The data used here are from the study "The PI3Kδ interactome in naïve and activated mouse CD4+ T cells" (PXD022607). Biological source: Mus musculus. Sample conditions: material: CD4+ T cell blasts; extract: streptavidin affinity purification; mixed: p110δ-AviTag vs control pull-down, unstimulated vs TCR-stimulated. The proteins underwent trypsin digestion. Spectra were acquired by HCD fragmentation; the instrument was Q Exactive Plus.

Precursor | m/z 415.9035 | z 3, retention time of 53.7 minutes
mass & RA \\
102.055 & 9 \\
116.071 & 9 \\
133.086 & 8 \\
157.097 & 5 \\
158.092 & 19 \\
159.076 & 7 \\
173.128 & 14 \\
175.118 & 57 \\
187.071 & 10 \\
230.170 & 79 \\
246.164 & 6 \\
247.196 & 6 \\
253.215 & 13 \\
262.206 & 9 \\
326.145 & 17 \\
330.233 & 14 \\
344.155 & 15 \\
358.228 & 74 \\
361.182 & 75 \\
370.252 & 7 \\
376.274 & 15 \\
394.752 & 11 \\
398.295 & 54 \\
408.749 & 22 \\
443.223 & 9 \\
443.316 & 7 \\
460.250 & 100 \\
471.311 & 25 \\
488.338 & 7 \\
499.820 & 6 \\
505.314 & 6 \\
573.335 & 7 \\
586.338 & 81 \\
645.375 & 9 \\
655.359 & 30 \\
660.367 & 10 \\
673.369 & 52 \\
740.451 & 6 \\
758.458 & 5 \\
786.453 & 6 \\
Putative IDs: {"[+229.1629]-QLDSIVGER": "confident"}
Modified residues: a TMT 6/10/11-plex tag on the N-terminus
Formula: C50[13C]4H93N14[15N]O18
Explained intensity: 77%
Bonds covered: 7 of 8
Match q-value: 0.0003
Order not shown by the fragments: G7-E8
Marked peaks: 102.055 imm. E, 157.097 internal VG, 158.092 y1-NH3, 159.076 internal GE-CO, 175.118 y1, 187.071 internal GE, 230.170 tag ion, 330.233 a1, 344.155 y3-NH3, 358.228 b1, 361.182 y3, 443.223 y4-NH3, 443.316 a2, 460.250 y4, 471.311 b2, 573.335 y5, 586.338 b3, 645.375 a4, 655.359 b4-H2O, 660.367 y6, 673.369 b4, 758.458 a5, 786.453 b5